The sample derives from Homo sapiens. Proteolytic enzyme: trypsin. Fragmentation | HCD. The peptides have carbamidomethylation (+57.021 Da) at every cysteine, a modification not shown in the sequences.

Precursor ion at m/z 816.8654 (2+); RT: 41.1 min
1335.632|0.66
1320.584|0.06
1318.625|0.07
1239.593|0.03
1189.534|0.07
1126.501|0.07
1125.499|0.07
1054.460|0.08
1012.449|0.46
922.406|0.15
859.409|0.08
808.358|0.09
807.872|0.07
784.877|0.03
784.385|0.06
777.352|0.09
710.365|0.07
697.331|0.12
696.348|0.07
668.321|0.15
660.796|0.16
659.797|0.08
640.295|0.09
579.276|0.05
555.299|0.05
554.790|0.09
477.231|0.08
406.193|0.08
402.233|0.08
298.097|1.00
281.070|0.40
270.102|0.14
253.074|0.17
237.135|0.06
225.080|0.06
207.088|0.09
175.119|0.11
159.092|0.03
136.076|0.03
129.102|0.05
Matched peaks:
298.097  b2
1335.632  y12
668.321  y12^2
922.406  y8-H2O
270.102  a2
777.352  y7
808.358  prec-NH3^2
640.295  y6
477.231  y5
406.193  y4
1054.460  y9
1126.501  y10 isotope
1125.499  y10
696.348  PLANYH internal
579.276  b5
129.102  y1-H2O
136.076  imm Y
Sequence: CHPLANYHYAGSDK
Conf.: near certain, 99%
Formula: C71H101N21O22S
Mass error: +0.7 ppm
Cleavages seen: 7 of 13
Protein: Transcriptional-regulating factor 1 (TRERF1, Q96PN7)
Residues: 876-889
Organism: Homo sapiens
Precursor neutral mass: 1631.716 Da
Residues whose order the peaks leave open: C1-H2, P3-L4, N6-Y7, G11-K14